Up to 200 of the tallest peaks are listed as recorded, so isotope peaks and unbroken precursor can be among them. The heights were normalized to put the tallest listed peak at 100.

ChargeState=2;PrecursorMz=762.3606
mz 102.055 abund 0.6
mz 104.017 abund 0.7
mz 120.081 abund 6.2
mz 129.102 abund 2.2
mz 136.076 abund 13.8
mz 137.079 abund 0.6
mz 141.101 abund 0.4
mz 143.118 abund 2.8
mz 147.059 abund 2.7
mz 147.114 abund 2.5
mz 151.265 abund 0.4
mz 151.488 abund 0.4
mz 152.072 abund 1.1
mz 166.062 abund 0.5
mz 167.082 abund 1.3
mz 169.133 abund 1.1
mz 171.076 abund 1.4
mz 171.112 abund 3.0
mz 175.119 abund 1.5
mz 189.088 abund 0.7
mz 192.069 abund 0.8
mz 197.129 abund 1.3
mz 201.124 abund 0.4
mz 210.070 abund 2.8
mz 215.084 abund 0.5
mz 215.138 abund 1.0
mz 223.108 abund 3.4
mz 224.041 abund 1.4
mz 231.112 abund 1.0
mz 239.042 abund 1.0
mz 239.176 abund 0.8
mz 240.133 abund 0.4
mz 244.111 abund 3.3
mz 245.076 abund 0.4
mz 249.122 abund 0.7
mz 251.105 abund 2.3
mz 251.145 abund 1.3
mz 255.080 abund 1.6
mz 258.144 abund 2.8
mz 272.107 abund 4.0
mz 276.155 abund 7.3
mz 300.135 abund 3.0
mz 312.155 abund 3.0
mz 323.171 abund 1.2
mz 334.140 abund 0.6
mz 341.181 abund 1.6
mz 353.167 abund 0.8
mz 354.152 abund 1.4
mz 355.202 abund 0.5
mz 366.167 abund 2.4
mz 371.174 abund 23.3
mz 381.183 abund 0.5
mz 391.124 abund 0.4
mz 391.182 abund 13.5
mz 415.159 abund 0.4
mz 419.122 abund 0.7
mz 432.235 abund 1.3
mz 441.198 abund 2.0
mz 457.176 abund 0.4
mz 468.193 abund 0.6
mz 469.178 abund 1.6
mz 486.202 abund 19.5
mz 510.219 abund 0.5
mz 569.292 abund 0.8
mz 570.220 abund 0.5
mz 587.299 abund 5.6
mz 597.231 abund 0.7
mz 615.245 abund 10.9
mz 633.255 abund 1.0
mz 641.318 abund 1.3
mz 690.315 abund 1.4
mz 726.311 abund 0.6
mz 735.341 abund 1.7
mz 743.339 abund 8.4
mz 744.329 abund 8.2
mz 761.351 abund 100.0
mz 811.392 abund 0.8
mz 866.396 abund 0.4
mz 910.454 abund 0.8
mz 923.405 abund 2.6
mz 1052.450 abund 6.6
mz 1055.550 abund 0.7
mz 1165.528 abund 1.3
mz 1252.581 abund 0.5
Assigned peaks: no ion series assigned
Leading candidate: no peptide assigned

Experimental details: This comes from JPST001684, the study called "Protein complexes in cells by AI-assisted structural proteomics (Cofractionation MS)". Taxonomy: Bacillus subtilis subsp. subtilis str. 168. Sample details: strain: 168. Proteolysis was carried out with trypsin. The instrument in this experiment was Q Exactive.